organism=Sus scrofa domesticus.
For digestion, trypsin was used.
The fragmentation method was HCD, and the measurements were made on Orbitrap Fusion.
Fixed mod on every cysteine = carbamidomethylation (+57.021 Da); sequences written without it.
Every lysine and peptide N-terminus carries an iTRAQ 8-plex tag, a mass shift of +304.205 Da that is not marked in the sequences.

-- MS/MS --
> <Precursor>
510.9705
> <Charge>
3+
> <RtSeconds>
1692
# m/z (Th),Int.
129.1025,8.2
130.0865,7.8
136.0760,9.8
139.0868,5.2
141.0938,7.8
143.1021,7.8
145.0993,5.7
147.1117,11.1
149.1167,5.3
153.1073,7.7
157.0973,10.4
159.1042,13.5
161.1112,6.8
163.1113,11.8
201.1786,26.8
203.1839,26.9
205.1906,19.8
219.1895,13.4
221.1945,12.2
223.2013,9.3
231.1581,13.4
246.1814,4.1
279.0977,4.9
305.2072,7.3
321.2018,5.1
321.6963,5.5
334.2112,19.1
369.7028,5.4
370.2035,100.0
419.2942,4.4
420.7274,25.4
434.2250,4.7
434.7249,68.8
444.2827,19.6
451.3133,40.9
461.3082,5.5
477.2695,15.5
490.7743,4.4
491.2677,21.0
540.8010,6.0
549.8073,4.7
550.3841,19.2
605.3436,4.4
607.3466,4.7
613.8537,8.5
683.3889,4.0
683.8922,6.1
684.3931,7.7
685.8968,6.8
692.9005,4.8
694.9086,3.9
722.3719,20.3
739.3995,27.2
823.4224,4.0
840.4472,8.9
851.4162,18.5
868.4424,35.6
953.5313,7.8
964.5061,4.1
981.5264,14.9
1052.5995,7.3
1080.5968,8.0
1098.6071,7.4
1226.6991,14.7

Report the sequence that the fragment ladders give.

The precursor is at m/z 510.9705, its charge is 3+, and its neutral mass is 1529.890 Da.

b ions read from the N-terminal end; the starting point is a proton (1.007):
b1 461.3082: +460.3009 = R with the terminal +304.21
b3 739.3995: +278.0913 = maybe D + Y, or F + M, or M + M(+15.99); order not shown
b4 868.4424: +129.0429 = E
b5 981.5264: +113.0840 = L/I
b6 1080.5968: +99.0704 = V
From the last b ion to the whole peptide (MH+, less water): 432.29 = K(+304.21)

So far the sequence reads R(278.0913 Da)ELVK, with masses in place of the unread parts. L = Leu or Ile.

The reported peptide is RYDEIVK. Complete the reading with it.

The gap of 278.0913 is YD, calculated 278.090.
Total: 1529.903 Da calculated, 1529.890 Da from the precursor.

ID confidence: very strong, 98%
Labelled peaks:
y1+: 451.3133
y2+: 550.3841
b1+: 461.3082
b1++: 231.1581
b3+: 739.3995
b3++: 370.2035
b4+: 868.4424
b4++: 434.7249
b5+: 981.5264
b5++: 491.2677
b6+: 1080.5968
b6++: 540.8010
b2-NH3+: 607.3466
b3-NH3+: 722.3719
b4-NH3+: 851.4162
b5-NH3+: 964.5061
a4+: 840.4472
a5+: 953.5313
a6+: 1052.5995
YD internal: 279.0977
Imm-Y: 136.0760